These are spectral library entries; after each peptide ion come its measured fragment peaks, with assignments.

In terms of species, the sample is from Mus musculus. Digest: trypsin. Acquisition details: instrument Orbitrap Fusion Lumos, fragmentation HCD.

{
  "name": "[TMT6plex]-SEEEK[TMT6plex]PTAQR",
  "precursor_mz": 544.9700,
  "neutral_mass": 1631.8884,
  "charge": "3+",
  "mz_values": [175.119, 178.310, 188.159, 230.170, 286.150, 317.201, 376.274, 446.244, 465.289, 517.299, 529.811, 531.297, 539.299, 555.285, 572.315, 575.285, 594.330, 630.346, 651.867, 658.852, 665.865, 666.364, 674.377, 702.367, 702.868, 704.327, 721.353, 729.882, 730.881, 737.889, 738.387, 738.889, 905.461, 1301.611, 1316.639, 1318.633, 1319.654, 1321.650, 1322.657, 1324.658],
  "intensity_values": [39, 24, 8, 52, 8, 7, 7, 12, 16, 21, 10, 47, 9, 8, 25, 12, 9, 13, 17, 12, 10, 16, 7, 13, 16, 9, 13, 15, 22, 24, 75, 100, 10, 6, 7, 12, 11, 9, 16, 8],
  "ion": ["y1+", "", "", "tag ion", "y2-NH3+", "b1+", "", "b2+", "y6++", "", "y7++", "b5++", "", "y5-NH3+", "y5+", "b3+", "y8++", "b7++", "", "y9++", "b8++", "", "", "", "", "b4+", "", "", "", "", "", "", "", "", "", "", "", "", "", ""]
}
Probability: 99%

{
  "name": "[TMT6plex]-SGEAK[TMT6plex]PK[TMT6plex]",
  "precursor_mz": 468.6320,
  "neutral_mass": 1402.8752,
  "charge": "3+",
  "mz_values": [173.150, 186.153, 230.170, 248.181, 317.202, 376.275, 451.315, 452.286, 466.284, 473.328, 475.269, 503.266, 523.815, 544.347, 574.302, 587.863, 591.329, 615.369, 616.375, 623.382, 623.883, 624.382, 624.885, 625.386, 702.397, 746.506, 774.438, 775.436, 776.444, 777.442, 931.563, 1018.595, 1019.600, 1020.604, 1076.625, 1077.623, 1089.635, 1091.630, 1093.650, 1095.644],
  "intensity_values": [6, 5, 54, 4, 8, 11, 8, 8, 12, 59, 5, 16, 7, 8, 9, 17, 12, 8, 9, 8, 33, 61, 93, 100, 4, 4, 8, 12, 16, 16, 4, 4, 4, 6, 4, 4, 9, 18, 26, 20],
  "ion": ["", "", "tag ion", "", "b1+", "y1+", "y4++", "", "b5++", "y2+", "a3+", "b3+", "", "y6++", "b4+", "", "", "", "", "", "", "", "", "", "", "", "", "", "", "", "b5+", "", "", "", "", "", "", "", "", ""]
}
Probability: 98%

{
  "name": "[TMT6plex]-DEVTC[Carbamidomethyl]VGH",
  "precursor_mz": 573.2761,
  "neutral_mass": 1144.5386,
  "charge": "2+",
  "mz_values": [110.071, 133.043, 156.077, 167.093, 175.119, 178.061, 178.305, 187.144, 195.087, 213.098, 229.129, 230.170, 248.180, 312.166, 328.676, 345.197, 443.224, 446.245, 472.196, 474.239, 545.312, 630.329, 646.361, 656.344, 674.355, 691.381, 725.368, 743.376, 762.364, 784.465, 788.382, 790.356, 806.390, 816.374, 834.385, 842.445, 905.459, 933.456, 946.483, 990.474],
  "intensity_values": [17, 9, 100, 13, 5, 6, 5, 6, 27, 89, 4, 18, 6, 10, 10, 21, 4, 17, 5, 70, 18, 12, 10, 37, 59, 8, 9, 33, 5, 4, 7, 8, 71, 18, 84, 9, 15, 14, 5, 26],
  "ion": ["Imm-H", "Imm-C(cam)", "y1+", "", "", "", "", "", "y2-H2O+", "y2+", "", "tag ion", "", "y3+", "", "b1+", "", "a2+", "y4+", "b2+", "a3+", "", "a4+", "b4-H2O+", "b4+", "", "", "", "", "", "", "", "a5+", "b5-H2O+", "b5+", "", "a6+", "b6+", "", "b7+"]
}
Probability: 99%